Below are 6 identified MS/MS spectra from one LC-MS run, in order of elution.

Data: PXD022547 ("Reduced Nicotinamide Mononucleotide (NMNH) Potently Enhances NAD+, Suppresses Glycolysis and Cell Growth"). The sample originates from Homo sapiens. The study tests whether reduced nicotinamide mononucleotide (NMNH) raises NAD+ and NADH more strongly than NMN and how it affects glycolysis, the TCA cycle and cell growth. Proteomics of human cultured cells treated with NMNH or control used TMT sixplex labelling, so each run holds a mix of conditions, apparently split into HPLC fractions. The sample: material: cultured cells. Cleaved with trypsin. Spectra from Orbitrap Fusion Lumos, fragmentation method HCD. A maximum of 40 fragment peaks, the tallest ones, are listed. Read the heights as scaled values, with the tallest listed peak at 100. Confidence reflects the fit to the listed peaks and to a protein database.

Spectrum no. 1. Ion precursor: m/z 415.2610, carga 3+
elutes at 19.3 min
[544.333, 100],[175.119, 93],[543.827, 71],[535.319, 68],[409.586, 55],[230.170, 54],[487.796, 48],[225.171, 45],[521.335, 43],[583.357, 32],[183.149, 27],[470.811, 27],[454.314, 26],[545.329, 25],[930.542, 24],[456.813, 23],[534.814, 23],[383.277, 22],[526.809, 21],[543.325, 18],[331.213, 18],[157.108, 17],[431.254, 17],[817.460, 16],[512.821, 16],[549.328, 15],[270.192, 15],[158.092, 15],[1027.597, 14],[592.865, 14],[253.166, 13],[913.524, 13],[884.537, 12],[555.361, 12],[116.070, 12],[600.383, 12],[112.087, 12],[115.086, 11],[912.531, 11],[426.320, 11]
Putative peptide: RLLAEK[TMT6plex]ER
Est. probability: 99%
Assigned peaks: 112.087 -> R-NH3 immonium | 157.108 -> y1-H2O | 158.092 -> y1-NH3 | 175.119 -> y1 | 230.170 -> cleaved tag | 253.166 -> b2-NH3 | 270.192 -> b2 | 331.213 -> y3^2+ | 383.277 -> b3 | 409.586 -> p-NH3^3+ | 426.320 -> a4 | 431.254 -> y5^2+ | 454.314 -> b4 | 470.811 -> b6^2+ | 487.796 -> y6^2+ | 544.333 -> y7^2+ | 555.361 -> a5 | 583.357 -> b5

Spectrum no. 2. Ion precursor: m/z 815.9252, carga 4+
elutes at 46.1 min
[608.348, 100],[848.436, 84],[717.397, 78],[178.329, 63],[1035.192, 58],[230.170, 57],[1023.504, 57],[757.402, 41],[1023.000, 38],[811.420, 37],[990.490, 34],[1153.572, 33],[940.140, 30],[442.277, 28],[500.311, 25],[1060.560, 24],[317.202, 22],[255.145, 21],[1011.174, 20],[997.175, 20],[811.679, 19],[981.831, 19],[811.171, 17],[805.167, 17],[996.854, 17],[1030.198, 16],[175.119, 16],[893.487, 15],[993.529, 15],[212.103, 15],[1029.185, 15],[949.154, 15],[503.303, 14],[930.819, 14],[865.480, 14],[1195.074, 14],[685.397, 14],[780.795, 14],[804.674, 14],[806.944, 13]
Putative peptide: [TMT6plex]-SVSVDSGEQREAGTPSLDSEAK[TMT6plex]EVAPR with an M+1 precursor
Est. probability: 90%
Assigned peaks: 175.119 -> y1 | 230.170 -> cleaved tag | 255.145 -> y2-NH3 | 317.202 -> b1 | 442.277 -> y4 | 500.311 -> y7^2+ | 503.303 -> b3 | 608.348 -> y9^2+ | 717.397 -> b5 | 757.402 -> y19^3+ | 811.171 -> p-H2O^4+ | 811.420 -> p-NH3^4+ | 848.436 -> y22^3+ | 893.487 -> y15^2+ | 940.140 -> b23^3+ | 981.831 -> y26^3+ | 990.490 -> b8 | 993.529 -> y17^2+ | 996.854 -> b25^3+ | 1023.000 -> b18^2+ | 1023.504 -> b18^2+ 13C | 1029.185 -> b26^3+

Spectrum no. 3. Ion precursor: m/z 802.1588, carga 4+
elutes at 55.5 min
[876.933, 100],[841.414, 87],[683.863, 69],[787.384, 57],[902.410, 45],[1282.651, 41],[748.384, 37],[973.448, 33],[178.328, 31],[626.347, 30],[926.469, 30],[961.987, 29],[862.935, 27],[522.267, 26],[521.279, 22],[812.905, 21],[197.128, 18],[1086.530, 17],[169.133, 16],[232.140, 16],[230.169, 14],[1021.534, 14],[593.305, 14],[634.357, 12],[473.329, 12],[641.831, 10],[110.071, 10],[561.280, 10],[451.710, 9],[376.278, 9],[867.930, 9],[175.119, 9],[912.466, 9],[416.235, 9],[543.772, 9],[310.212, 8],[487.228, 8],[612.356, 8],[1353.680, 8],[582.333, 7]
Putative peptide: [TMT6plex]-RPETPSSGPLDEEGAVAPVLAN[Deamidated]GHAPYSR with an M+1 precursor
Est. probability: 90%
Assigned peaks: 110.071 -> H immonium | 169.133 -> int PV-CO | 175.119 -> y1 | 197.128 -> int PV | 230.169 -> cleaved tag | 310.212 -> int PVL | 451.710 -> y8^2+ | 487.228 -> y9^2+ | 521.279 -> b8^2+ | 522.267 -> y4 | 543.772 -> y10^2+ | 593.305 -> y5 | 626.347 -> b10^2+ | 641.831 -> y12^2+ | 683.863 -> b11^2+ | 748.384 -> b12^2+ | 787.384 -> y7 | 812.905 -> b13^2+ | 841.414 -> b14^2+ | 867.930 -> b15-H2O^2+ | 876.933 -> b15^2+ | 902.410 -> y8 | 926.469 -> b16^2+ | 961.987 -> b17^2+ | 973.448 -> y9 | 1086.530 -> y10 | 1282.651 -> y12 | 1353.680 -> y13

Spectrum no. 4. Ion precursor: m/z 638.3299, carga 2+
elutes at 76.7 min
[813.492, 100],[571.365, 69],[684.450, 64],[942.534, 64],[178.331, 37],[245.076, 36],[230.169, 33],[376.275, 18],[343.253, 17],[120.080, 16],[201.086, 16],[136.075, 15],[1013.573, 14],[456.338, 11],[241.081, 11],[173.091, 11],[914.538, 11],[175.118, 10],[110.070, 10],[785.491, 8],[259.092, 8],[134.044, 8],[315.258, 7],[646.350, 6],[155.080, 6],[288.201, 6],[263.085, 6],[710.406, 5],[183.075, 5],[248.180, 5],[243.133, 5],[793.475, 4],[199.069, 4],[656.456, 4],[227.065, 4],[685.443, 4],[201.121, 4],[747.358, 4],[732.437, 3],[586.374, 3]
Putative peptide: [TMT6plex]-IIDLEEAED
Est. probability: 99%
Assigned peaks: 134.044 -> y1 | 173.091 -> int EA-CO | 183.075 -> int EA-H2O | 201.086 -> int EA | 230.169 -> cleaved tag | 241.081 -> int EE-H2O | 243.133 -> int LE | 245.076 -> y2-H2O | 259.092 -> int EE | 263.085 -> y2 | 315.258 -> a1 | 343.253 -> b1 | 456.338 -> b2 | 571.365 -> b3 | 656.456 -> a4 | 684.450 -> b4 | 813.492 -> b5 | 914.538 -> a6 | 942.534 -> b6 | 1013.573 -> b7

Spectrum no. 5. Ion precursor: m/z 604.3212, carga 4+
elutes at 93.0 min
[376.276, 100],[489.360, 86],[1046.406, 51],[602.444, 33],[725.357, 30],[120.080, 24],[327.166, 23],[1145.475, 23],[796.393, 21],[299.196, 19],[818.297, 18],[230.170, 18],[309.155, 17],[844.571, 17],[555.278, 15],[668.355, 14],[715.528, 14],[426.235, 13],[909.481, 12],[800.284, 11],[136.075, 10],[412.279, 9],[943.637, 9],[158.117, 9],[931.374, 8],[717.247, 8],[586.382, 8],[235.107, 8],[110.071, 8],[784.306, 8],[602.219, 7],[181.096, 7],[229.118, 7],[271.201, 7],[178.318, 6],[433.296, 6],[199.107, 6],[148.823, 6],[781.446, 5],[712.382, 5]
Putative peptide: DFSHDDTLDVPTQVELLIK[TMT6plex]
Est. probability: 99%
Assigned peaks: 110.071 -> H immonium | 120.080 -> F immonium | 181.096 -> int PT-H2O | 199.107 -> int PT | 229.118 -> int LD | 230.170 -> cleaved tag | 235.107 -> a2 | 309.155 -> int PTQ-H2O | 327.166 -> int PTQ | 376.276 -> y1 | 426.235 -> int VPTQ | 489.360 -> y2 | 555.278 -> int PTQVE | 602.219 -> b5 | 602.444 -> y3 | 715.528 -> y4 | 717.247 -> b6 | 800.284 -> b7-H2O | 818.297 -> b7 | 844.571 -> y5 | 931.374 -> b8 | 943.637 -> y6 | 1046.406 -> b9 | 1145.475 -> b10

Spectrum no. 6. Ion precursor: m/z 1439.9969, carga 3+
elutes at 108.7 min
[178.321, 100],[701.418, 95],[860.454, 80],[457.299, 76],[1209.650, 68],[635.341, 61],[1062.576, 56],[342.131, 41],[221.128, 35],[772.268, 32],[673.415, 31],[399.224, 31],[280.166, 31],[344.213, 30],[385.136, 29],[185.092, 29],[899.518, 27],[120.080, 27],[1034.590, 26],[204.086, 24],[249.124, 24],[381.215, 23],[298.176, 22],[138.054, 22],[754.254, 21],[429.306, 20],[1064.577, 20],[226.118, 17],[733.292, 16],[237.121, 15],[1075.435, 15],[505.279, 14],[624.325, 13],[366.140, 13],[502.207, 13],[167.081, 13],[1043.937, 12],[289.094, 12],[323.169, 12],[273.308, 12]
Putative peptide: [TMT6plex]-NLPFPTYFPDGDEEELPEDLYDENVC[Carbamidomethyl]QPGAPSITFA with an M+2 precursor
Est. probability: 90%
Assigned peaks: 120.080 -> F immonium | 167.081 -> int PS-H2O | 185.092 -> int PS | 221.128 -> int TF-CO | 226.118 -> int QP | 237.121 -> y2 | 249.124 -> int TF | 280.166 -> int PSI-H2O | 289.094 -> int C[Carbamidomethyl]Q | 298.176 -> int PSI | 323.169 -> int PGAP | 342.131 -> int PED | 344.213 -> b1 | 385.136 -> int PDGD | 399.224 -> int PSIT | 429.306 -> a2 | 457.299 -> b2 | 502.207 -> int NVC[Carbamidomethyl]Q | 635.341 -> y6 | 701.418 -> b4 | 860.454 -> y9 | 899.518 -> b6 | 1034.590 -> a7 | 1062.576 -> b7 | 1209.650 -> b8